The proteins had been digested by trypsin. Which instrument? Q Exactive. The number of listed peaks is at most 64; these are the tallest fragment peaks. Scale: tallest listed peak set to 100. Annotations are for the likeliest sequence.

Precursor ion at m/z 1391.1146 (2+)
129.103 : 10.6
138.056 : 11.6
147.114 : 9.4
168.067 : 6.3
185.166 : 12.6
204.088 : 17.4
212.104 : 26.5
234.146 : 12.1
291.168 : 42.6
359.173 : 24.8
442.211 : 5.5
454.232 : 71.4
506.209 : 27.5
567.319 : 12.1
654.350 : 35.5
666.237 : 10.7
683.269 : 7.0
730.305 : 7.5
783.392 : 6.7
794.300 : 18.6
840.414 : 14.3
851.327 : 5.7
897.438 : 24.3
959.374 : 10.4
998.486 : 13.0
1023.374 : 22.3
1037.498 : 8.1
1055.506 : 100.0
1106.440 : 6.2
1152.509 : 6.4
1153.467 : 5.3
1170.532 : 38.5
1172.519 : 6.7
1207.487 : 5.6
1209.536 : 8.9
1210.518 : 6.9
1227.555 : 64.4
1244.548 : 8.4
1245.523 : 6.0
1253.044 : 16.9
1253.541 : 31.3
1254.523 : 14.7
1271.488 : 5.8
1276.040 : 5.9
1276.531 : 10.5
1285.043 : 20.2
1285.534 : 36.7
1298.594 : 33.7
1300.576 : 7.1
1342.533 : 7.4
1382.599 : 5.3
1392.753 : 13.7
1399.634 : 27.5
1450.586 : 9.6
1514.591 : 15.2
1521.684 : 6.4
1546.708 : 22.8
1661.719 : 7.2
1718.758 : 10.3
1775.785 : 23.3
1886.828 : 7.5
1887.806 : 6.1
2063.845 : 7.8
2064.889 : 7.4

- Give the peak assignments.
  129.103 → y1-H2O
147.114 → y1
185.166 → a2
212.104 → int(PN)
234.146 → y2
291.168 → y3
359.173 → int(PNF)
454.232 → y4
506.209 → int(PNFM[+15.9949])
567.319 → y5
654.350 → y6
666.237 → int(PNFM[+15.9949]C[+57.0215])
783.392 → y7
794.300 → int(PNFM[+15.9949]C[+57.0215]Q)
840.414 → y8
897.438 → y9
998.486 → y10
1037.498 → y11-H2O
1055.506 → y11
1170.532 → y12
1209.536 → y13-H2O
1210.518 → y13-NH3
1227.555 → y13
1253.044 → y25-CH4SO++
1253.541 → y25-CH4SO++ 13C
1276.040 → y25-H2O++
1276.531 → y25-NH3++
1285.043 → y25++
1285.534 → y25++ 13C
1298.594 → y14
1382.599 → b12
1399.634 → y15
1546.708 → y16
1718.758 → y18
1775.785 → y19
1886.828 → y20-NH3

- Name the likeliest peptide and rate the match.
  VIPNFM[+15.9949]C[+57.0215]QGGDFTAGN[+0.9840]GTGGESIYGSK (confident)

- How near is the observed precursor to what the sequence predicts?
  theoretical_mz=1391.1102; error=+3.2 ppm.

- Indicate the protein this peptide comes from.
  Peptidyl-prolyl cis-trans isomerase CYP18-3 (CYP18-3, P34790), residues 63 to 89.

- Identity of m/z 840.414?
  Assignment for m/z 840.414: y8, i.e. the last 8 residues (GESIYGSK), charge 1+.

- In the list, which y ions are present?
  y1, y2, y3, y4, y5, y6, y7, y8, y9, y10, y11, y12, y13, y14, y15, y16, y18, y19 and y25.